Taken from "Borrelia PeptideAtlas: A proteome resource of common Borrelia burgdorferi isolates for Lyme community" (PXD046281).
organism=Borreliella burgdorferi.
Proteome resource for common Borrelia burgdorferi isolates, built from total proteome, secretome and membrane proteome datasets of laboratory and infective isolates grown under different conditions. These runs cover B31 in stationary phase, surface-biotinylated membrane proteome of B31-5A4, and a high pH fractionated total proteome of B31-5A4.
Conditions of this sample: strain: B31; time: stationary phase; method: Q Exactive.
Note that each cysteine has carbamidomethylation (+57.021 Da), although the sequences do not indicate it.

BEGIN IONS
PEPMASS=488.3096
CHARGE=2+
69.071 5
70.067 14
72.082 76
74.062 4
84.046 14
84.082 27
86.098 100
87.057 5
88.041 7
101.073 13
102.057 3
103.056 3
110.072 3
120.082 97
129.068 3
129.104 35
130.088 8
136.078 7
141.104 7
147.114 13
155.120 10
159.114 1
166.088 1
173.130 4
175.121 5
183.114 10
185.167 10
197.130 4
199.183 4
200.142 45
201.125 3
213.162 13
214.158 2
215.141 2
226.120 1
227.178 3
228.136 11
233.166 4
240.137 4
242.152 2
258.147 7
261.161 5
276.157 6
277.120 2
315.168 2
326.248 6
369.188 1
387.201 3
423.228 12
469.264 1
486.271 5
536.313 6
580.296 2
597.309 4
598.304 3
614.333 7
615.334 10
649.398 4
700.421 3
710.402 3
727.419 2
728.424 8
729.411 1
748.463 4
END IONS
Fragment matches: 147.114 = y1, 423.228 = y3, 536.313 = y4, 649.398 = y5, 129.104 = y1-H2O, 130.088 = y1-NH3, 84.046 = immonium E-H2O, 84.082 = immonium K-NH3, 86.098 = immonium L/I, 102.057 = immonium E, 120.082 = immonium F
Assignment: [+42.0106]-RKILEFK (high); [+42.0106]-RKILFEK (very low)
Precursor error: +13.7 ppm | Cleavages seen: 4 of 6 | Neutral mass: 974.605 Da | Residues whose order the peaks leave open: R1-K2, E5-F6